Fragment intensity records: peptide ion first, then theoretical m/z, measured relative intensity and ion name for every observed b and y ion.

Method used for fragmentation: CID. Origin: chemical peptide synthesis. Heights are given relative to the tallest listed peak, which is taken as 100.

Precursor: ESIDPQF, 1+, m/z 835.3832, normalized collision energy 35
294.145	3 y2
391.198	100 y3
445.193	2 b4
506.225	24 y4
542.246	4 b5
619.309	5 y5
670.304	30 b6

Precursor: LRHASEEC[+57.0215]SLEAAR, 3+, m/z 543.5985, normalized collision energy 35
175.119	6 y1
239.648	3 b4++
246.156	8 y2
270.192	9 b2
280.164	3 y5++
283.164	6 b5++
317.193	32 y3
323.680	2 y6++
347.685	17 b6++
403.695	23 y7++
407.251	7 b3
412.206	53 b7++
446.236	100 y4
468.216	5 y8++
478.288	45 b4
492.222	65 b8++
532.737	2 y9++
535.738	23 b9++
559.320	51 y5
565.320	11 b5
576.253	5 y10++
592.280	50 b10++
611.772	2 y11++
646.352	78 y6
656.801	48 b11++
680.302	17 y12++
692.320	18 b12++
694.363	19 b6
727.838	13 b13++
758.352	2 y13++
806.383	37 y7
823.406	22 b7
935.425	12 y8
983.436	4 b8
1064.468	2 y9
1070.468	3 b9
1151.500	1 y10

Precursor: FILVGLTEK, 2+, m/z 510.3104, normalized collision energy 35
261.160	33 b2
374.244	15 b3
377.203	3 y3
380.234	1 y7++
473.312	15 b4
490.287	3 y4
530.334	2 b5
547.309	30 y5
643.418	3 b6
646.377	26 y6
759.461	100 y7
872.545	1 y8
873.508	1 b8

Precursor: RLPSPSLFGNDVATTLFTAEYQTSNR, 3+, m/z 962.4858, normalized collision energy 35
276.169	2 b5++
289.162	5 y2
376.194	12 y3
384.685	1 y6++
454.277	5 b4
477.242	33 y4
478.272	7 b9++
484.725	5 y8++
535.249	4 y9++
592.807	3 b11++
605.300	27 y5
608.783	6 y10++
638.362	1 b6
642.341	8 b12++
665.325	3 y11++
677.859	17 b13++
715.849	3 y12++
728.383	18 b14++
751.446	10 b7
766.373	5 y13++
768.363	46 y6
778.907	14 b15++
801.892	7 y14++
835.449	33 b16++
851.426	9 y15++
897.406	65 y7
898.515	31 b8
908.939	84 y16++
968.443	15 y8
995.026	28 b19++
1059.547	69 b20++
1069.491	36 y9
1124.548	7 y20++
1141.079	34 b21++
1168.064	15 y21++
1184.606	1 b11
1205.108	100 b22++
1216.559	53 y10
1255.632	44 b23++
1260.106	4 y23++
1283.674	7 b12
1299.148	31 b24++
1329.643	16 y11
1354.711	9 b13
1356.169	15 b25++
1430.691	2 y12
1455.759	6 b14
1531.739	7 y13
1556.807	4 b15
1602.776	4 y14
1669.891	3 b16
1701.844	1 y15

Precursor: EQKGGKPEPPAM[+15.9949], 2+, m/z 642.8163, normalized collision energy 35
431.196	100 y4
514.266	42 y10++
560.238	11 y5
578.295	32 y11++
628.341	11 b6
657.291	21 y6
842.408	11 y8
854.437	37 b8
899.429	47 y9
1027.524	11 y10